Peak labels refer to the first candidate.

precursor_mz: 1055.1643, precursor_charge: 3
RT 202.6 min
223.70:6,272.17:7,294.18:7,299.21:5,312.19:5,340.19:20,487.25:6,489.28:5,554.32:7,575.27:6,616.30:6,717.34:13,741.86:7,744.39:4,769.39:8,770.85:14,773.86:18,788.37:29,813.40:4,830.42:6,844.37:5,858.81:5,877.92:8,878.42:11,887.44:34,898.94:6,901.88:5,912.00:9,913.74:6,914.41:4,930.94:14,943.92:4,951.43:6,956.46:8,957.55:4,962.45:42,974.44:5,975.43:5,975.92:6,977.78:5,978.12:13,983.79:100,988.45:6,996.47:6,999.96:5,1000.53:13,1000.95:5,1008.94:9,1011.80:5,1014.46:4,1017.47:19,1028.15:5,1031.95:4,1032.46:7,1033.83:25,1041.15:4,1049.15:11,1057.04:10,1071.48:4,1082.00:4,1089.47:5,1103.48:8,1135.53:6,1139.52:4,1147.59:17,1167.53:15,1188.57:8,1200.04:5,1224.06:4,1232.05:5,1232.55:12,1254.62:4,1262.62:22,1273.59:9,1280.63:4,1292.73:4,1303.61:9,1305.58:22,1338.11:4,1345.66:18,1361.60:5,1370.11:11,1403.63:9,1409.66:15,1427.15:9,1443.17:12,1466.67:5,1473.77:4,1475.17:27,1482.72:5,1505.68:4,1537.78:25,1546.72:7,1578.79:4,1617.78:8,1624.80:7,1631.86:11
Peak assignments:
  489.28 y4
  717.34 y5
  788.37 y6
  887.44 y7
  1000.53 y8
  1147.59 y9
  1262.62 y10
  1409.66 y11
  1546.72 y12
  773.86 y12²⁺
  930.94 y15²⁺
  988.45 y16²⁺
  1103.48 y18²⁺
  1167.53 y19²⁺
  1232.05 y20²⁺
  1305.58 y21²⁺
  1370.11 y22²⁺
  1475.17 y24²⁺
  983.79 y24³⁺
  1017.47 y25³⁺
  312.19 b3
  554.32 b5
  1188.57 b10
  1303.61 b11
  1617.78 b14
  877.92 b15²⁺
  951.43 b16²⁺
  1008.94 b17²⁺
  1338.11 b22²⁺
  1345.66 y11-CH4SO
  1482.72 y12-CH4SO
  741.86 y12-CH4SO²⁺
  878.42 y14-H2O²⁺
  898.94 y15-CH4SO²⁺
  956.46 y16-CH4SO²⁺
  1071.48 y18-CH4SO²⁺
  1135.53 y19-CH4SO²⁺
  1273.59 y21-CH4SO²⁺
  1361.60 y22-NH3²⁺
  1443.17 y24-CH4SO²⁺
  1466.67 y24-NH3²⁺
  294.18 b3-H2O
  1033.83 precursor-CH4SO³⁺
  1049.15 precursor-H2O³⁺
  340.19 PLE internal
  487.25 PLEF internal
  616.30 PLEFE internal
  744.39 PLEFEK internal
  1232.55 y20²⁺+i
Best candidate: ITPLEFEKDDDSNLHM(ox)DFIVAC(nem)SNLR, probability 99%
Mass error: +2.3 ppm; Bond coverage: 19 of 25; Source protein: E1 ubiquitin-activating enzyme (Uba1, Q8T0L3); Species: Drosophila melanogaster

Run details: The sample originates from Drosophila melanogaster. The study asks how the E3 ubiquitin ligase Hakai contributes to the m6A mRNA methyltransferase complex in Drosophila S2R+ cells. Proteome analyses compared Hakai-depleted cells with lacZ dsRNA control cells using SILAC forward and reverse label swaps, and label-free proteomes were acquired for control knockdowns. Sample conditions: strain: S2R+; material: cells; genotype: control knockdown (lacZ dsRNA). Proteins were digested with trypsin. Recorded with HCD fragmentation (instrument: Q Exactive Plus).